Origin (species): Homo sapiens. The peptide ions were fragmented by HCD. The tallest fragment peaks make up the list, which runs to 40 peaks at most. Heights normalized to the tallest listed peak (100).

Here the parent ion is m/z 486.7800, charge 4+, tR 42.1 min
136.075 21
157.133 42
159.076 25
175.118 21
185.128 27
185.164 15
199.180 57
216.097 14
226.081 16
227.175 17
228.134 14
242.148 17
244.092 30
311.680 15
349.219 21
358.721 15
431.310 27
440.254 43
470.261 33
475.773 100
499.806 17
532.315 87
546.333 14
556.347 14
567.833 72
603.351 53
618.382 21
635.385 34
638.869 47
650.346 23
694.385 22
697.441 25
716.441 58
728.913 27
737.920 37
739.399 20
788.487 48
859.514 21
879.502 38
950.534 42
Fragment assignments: imm(Y) (136.08) | internal AI-CO (157.13) | internal AI (185.13) | a2 (199.18) | b2 (227.18) | internal IN (228.13) | internal NE (244.09) | y7^2+ (358.72) | y8^2+ (440.25) | b4 (470.26) | y9^2+ (475.77) | y10^2+ (532.32) | y5 (546.33) | y11^2+ (567.83) | y12^2+ (603.35) | y13^2+ (638.87) | b6-H2O (650.35) | y7 (716.44) | y15-H2O^2+ (728.91) | y15^2+ (737.92) | b7 (739.40) | y8 (879.50) | y9 (950.53)
Candidate sequences:
* IINEPTAAAIAYGLDKKVG, fairly confident
Elemental formula: C88H146N22O27 | Theoretical neutral mass: 1943.0728 Da | Precursor error: +9.3 ppm | Explained intensity: 71% | Cleavages seen: 10 of 18 | Neutral mass: 1943.091 Da | Order not fixed by the main ion series: N3-E4, P5-T6, G13-L14, D15-G19